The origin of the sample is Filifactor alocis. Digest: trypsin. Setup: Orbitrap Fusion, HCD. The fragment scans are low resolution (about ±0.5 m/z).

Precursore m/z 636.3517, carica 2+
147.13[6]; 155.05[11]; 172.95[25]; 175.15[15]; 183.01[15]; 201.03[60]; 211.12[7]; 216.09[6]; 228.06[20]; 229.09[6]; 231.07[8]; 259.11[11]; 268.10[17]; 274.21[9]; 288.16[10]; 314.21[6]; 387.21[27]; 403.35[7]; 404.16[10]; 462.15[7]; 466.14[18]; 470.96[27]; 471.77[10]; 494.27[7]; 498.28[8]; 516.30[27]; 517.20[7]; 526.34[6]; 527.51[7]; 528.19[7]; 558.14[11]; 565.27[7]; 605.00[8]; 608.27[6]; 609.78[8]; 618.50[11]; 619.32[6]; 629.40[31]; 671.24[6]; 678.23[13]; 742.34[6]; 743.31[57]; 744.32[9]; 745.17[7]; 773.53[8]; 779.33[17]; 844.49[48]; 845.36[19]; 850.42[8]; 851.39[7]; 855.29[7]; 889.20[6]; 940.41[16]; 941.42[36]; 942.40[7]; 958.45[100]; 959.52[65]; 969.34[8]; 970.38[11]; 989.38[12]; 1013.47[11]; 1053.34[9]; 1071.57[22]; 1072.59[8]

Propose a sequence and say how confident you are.
EAINTNLELVR
Assignment confidence: confident

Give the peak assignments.
958.45,y8
959.52,y8 iso1
201.03,b2
743.31,y6
844.49,y7
941.42,y8-NH3
629.40,y5
516.30,y4
387.21,y3
172.95,a2
1071.57,y9
845.36,y7 iso1
940.41,y8-H2O
175.15,y1
183.01,b2-H2O
274.21,y2
744.32,y6 iso1
498.28,y4-H2O
1072.59,y9 iso1
517.20,y4 iso1
942.40,y8-NH3 iso1
314.21,b3

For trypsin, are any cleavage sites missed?
No site was missed.

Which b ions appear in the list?
b2 and b3.

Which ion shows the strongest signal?
The peak at m/z 958.45 comes from y8, that is, the last 8 residues (NTNLELVR), charge 1+.

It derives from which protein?
Gamma-glutamyl phosphate reductase (proA, D6GSA3), residues 154 to 164.